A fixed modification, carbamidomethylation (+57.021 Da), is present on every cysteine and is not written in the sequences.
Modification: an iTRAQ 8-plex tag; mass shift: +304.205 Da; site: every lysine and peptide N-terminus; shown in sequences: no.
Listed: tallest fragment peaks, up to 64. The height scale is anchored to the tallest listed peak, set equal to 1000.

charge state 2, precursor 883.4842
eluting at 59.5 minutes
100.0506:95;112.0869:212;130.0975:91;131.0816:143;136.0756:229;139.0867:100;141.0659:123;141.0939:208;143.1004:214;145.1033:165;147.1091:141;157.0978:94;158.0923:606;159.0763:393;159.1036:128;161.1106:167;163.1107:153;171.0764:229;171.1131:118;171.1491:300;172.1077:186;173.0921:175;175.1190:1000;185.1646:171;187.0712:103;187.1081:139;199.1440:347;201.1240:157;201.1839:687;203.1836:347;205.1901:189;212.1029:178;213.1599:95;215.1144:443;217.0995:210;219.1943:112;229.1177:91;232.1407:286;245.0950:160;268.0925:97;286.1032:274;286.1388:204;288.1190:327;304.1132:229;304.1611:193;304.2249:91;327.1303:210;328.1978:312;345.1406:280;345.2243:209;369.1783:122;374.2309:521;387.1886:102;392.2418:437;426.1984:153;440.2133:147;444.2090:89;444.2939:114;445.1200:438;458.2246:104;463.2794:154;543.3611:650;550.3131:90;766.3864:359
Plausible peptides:
#1 SASTDLGTADVVLGR [high]
Calculated mass: 1764.9524 Da
Matched intensity: 42%
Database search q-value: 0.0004
Protein match: R3H domain containing 2 (R3hdm2, A0A0G2K4E8)
Position in protein: 922-936
Order taken from the database: T4-D5, L6-D10
Matched peaks: Imm-R-17 = 112.09, y1-17 = 158.09, y1 = 175.12, y2-17 = 215.11, y2 = 232.14, int. STD-18 = 286.10, int. DLG = 286.14, int. TAD = 288.12, int. STD = 304.11, y3-17 = 328.20, int. GTAD = 345.14, y3 = 345.22, int. TDLG = 387.19, b1 = 392.24, y4 = 444.29, b2 = 463.28, y5 = 543.36, b3 = 550.31, b5 = 766.39

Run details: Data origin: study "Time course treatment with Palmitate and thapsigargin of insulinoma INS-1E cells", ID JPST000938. The analysed material came from Rattus rattus. The sample: material: INS-1E insulinoma cells; strain: INS-1E. Digested with trypsin. Acquisition details: instrument LTQ Orbitrap Velos, fragmentation HCD.